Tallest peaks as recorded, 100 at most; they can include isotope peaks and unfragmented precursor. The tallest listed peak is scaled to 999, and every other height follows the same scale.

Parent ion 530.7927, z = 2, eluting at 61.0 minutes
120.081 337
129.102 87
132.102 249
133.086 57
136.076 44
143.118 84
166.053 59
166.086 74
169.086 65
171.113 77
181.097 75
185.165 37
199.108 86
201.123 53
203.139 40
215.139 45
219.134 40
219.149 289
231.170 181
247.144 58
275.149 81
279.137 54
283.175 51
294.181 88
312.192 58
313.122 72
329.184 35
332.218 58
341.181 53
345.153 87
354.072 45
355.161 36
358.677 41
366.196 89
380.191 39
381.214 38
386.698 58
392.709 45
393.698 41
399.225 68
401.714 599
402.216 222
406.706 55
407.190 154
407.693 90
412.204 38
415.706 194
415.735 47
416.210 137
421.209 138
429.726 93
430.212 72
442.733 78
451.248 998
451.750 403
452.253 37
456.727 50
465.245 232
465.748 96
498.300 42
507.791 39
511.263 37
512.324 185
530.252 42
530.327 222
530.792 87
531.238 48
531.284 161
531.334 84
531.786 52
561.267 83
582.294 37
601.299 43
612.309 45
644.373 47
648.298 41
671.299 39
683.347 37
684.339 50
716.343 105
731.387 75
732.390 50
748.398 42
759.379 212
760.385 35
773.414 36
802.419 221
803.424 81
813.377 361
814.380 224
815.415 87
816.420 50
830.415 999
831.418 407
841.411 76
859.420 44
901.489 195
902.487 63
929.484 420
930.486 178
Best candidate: [Gln->pyro-Glu]-QKDRTFAVL
P(correct): 99%
Other possibilities: none close
Modifications: cyclisation to pyroglutamate on the N-terminus
Molecular formula: C48H77N13O14
Calculated monoisotopic mass: 1059.5713 Da
Error: -0.4 ppm
Intensity explained: 36%
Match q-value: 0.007
Protein match: Protein cereblon (CRBN, Q96SW2)
Residues: 115-123
Measured neutral mass: 1059.571 Da
Fragment assignments: 120.08 [F immonium]; 132.10 [y1]; 231.17 [y2]; 355.16 [b3]; 380.19 [b6++]; 406.71 [b7-H2O++]; 456.73 [b8-NH3++]; 465.25 [b8++]; 465.75 [b8++ isotope]; 511.26 [b4]; 530.79 [prec++]; 612.31 [b5]; 731.39 [a6]; 732.39 [a6 isotope]; 759.38 [b6]; 760.39 [b6 isotope]; 802.42 [a7]; 803.42 [a7 isotope]; 830.42 [b7]; 831.42 [b7 isotope]; 901.49 [a8]; 902.49 [a8 isotope]; 929.48 [b8]; 930.49 [b8 isotope]

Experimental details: The sample derives from Homo sapiens. The peptides were analyzed without enzymatic digestion. Fragment spectra were generated by HCD and measured on Orbitrap Fusion Lumos.